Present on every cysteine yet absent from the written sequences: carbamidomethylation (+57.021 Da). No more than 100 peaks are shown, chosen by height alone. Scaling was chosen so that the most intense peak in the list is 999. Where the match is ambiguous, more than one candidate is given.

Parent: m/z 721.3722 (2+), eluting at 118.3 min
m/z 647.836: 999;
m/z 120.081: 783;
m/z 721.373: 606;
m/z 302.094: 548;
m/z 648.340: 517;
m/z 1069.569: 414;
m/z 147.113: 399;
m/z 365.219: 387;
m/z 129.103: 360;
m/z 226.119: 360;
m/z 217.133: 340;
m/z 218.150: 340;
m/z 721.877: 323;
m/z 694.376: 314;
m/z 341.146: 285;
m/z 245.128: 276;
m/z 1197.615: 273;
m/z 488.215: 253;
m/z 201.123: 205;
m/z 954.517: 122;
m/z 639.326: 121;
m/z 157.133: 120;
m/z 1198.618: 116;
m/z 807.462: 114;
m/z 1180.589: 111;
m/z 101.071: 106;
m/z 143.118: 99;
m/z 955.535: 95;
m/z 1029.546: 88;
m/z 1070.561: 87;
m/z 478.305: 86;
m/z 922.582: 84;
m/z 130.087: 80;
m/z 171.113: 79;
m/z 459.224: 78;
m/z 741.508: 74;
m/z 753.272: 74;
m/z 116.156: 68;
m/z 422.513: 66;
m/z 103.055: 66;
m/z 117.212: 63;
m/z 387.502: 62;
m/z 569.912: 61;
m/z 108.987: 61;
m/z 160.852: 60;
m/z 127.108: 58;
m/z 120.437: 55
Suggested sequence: FPQDFLSEIFAK
Confidence: very strong, 99%
Runners-up: nothing close
Modifications: none
Chemical formula: C70H100N14O19
Error: +0.6 ppm
Matched intensity: 79%
Bonds covered: 10 of 11
Residues the ladder does not order: S7-E8
Peaks accounted for: Imm-Q (101.071) | Imm-F (120.081) | y1-H2O (129.103) | y1-NH3 (130.087) | y1 (147.113) | y2-NH3 (201.123) | a2 (217.133) | y2 (218.150) | internal PQ (226.119) | b2 (245.128) | internal PQD (341.146) | y3 (365.219) | y4 (478.305) | b4 (488.215) | y11-NH3^2+ (639.326) | y11^2+ (647.836) | y11^2+ M+1 (648.340) | y6 (694.376) | prec^2+ (721.373) | prec^2+ M+1 (721.877) | y7 (807.462) | y9 (1069.569) | y10-NH3 (1180.589) | y10 (1197.615) | y10 M+1 (1198.618)

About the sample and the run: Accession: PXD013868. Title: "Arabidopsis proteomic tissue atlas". organism=Arabidopsis thaliana. Sample details: strain: Columbia-0; genotype: wild type. Digestion was done with trypsin. How were the spectra acquired? On Q Exactive HF, using HCD.